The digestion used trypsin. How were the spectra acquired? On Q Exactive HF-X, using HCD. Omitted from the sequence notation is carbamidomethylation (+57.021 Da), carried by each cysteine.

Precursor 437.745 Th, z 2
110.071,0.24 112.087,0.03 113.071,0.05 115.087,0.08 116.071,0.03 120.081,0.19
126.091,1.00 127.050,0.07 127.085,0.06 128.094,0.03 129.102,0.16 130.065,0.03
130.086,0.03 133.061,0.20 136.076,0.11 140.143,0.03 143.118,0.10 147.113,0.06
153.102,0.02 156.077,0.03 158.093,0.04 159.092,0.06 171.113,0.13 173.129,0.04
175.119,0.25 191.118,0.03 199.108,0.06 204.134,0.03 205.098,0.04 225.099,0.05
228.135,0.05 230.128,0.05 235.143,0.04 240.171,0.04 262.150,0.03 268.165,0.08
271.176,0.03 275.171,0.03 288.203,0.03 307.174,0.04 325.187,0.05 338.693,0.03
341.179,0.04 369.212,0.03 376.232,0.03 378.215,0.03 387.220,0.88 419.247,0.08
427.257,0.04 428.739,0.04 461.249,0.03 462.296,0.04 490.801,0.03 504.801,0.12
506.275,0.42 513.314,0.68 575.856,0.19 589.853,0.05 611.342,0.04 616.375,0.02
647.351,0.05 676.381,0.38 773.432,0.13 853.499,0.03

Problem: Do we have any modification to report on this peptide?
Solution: Yes, specifically acetylation on K3.

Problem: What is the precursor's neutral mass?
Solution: From (m/z − 1.00728) × 2 we get 873.475 Da.

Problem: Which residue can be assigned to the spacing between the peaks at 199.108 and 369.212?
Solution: A residue mass of 170.106, that of lysine (K) with acetylation, matches the observed gap of 170.104.

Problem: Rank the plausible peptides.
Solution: TPK(ac)SMLR [0.99]

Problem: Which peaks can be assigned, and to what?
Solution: 112.087: R-NH3 immonium, 126.091: K(ac)-NH3 immonium, 143.118: K(ac) immonium, 158.093: y1-NH3, 171.113: a2, 175.119: y1, 199.108: b2, 271.176: y2-NH3, 288.203: y2, 338.693: y5++, 369.212: b3, 378.215: y6-H2O++, 387.220: y6++, 419.247: y3, 428.739: prec-H2O++, 506.275: y4, 676.381: y5, 773.432: y6

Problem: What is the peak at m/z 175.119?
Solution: That's y1 at m/z 175.119, in other words the last residue (R), charge 1+.